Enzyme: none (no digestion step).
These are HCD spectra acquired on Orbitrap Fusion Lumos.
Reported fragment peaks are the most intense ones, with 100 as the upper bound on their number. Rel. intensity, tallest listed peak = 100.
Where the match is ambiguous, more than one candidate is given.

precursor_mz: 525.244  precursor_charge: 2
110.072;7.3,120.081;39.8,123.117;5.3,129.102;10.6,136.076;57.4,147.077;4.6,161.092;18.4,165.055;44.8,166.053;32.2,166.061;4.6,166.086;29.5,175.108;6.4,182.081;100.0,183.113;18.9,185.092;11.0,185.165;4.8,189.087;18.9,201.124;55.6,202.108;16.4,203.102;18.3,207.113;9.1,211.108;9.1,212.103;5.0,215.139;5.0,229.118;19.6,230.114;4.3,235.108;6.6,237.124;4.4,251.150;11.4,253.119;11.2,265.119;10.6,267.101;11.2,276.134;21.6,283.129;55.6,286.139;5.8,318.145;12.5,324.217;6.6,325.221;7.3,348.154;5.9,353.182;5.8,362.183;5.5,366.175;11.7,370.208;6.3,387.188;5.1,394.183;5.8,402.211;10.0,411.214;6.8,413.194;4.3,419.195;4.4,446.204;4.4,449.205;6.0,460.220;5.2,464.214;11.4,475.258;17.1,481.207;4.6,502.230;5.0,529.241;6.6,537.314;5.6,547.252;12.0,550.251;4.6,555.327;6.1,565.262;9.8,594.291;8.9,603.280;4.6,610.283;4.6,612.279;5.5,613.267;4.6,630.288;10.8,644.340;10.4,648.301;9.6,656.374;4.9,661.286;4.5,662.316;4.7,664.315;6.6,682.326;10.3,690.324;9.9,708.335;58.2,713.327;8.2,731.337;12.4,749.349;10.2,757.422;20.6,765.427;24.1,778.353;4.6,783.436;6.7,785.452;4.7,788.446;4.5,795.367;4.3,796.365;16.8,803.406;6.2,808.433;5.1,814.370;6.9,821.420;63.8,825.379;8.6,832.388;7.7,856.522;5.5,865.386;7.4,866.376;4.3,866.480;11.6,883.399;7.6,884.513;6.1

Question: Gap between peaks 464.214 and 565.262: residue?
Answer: Difference 101.048, in line with threonine (T) (residue mass 101.048).

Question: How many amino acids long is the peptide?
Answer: Residues: 9.

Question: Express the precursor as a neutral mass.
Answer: Neutral mass: 1048.473 Da; formula: (m/z − 1.00728) × 2.

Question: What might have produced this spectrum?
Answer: TSFQTTTTY
Assignment confidence: 0.99

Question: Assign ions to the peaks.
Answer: 182.08 -> y1 | 283.13 -> y2 | 189.09 -> b2 | 464.21 -> b4 | 565.26 -> b5 | 265.12 -> y2-18 | 318.15 -> b3-18 | 446.20 -> b4-18 | 547.25 -> b5-18 | 648.30 -> b6-18 | 749.35 -> b7-18 | 161.09 -> a2 | 120.08 -> Imm-F | 136.08 -> Imm-Y
Further peaks fit a co-eluting peptide: EVIGRLDTM[Oxidation] (2+), giving 166.05 -> y1 | 229.12 -> b2 | 267.10 -> y2 | 555.33 -> b5 | 708.34 -> y6 | 783.44 -> b7 | 821.42 -> y7